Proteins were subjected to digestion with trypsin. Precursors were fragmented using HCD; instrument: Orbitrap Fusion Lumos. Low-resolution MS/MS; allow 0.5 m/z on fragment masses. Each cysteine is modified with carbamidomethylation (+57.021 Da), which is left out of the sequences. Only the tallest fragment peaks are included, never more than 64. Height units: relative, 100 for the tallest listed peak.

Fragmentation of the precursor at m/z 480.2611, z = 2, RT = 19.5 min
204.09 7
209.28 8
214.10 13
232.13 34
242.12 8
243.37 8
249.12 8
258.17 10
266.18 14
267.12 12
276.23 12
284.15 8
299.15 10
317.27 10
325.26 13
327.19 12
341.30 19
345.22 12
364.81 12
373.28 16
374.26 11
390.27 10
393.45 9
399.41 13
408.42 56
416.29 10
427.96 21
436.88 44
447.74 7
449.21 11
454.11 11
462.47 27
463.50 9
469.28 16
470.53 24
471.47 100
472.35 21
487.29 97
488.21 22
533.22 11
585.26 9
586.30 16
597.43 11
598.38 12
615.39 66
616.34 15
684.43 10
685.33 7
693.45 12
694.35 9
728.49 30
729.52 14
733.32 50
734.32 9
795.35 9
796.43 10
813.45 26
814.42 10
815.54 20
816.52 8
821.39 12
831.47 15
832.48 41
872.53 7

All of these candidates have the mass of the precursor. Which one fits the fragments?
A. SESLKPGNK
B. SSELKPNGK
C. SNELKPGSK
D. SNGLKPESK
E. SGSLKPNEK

(E)

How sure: 99%
Fragment annotation: a3 (204.09); b3-H2O (214.10); b3 (232.13); y2-H2O (258.17); y2 (276.23); b4-H2O (327.19); b4 (345.22); y6++ (364.81); y3 (390.27); y7++ (408.42); y8++ (436.88); y4-H2O (469.28); p-H2O++ (471.47); y4 (487.29); y4 M+1 (488.21); y5-NH3 (598.38); y5 (615.39); y5 M+1 (616.34); b7 (684.43); y6 (728.49); y6 M+1 (729.52); b8-H2O (795.35); b8-NH3 (796.43); b8 (813.45); b8 M+1 (814.42); y7 (815.54); y7 M+1 (816.52); y8 (872.53)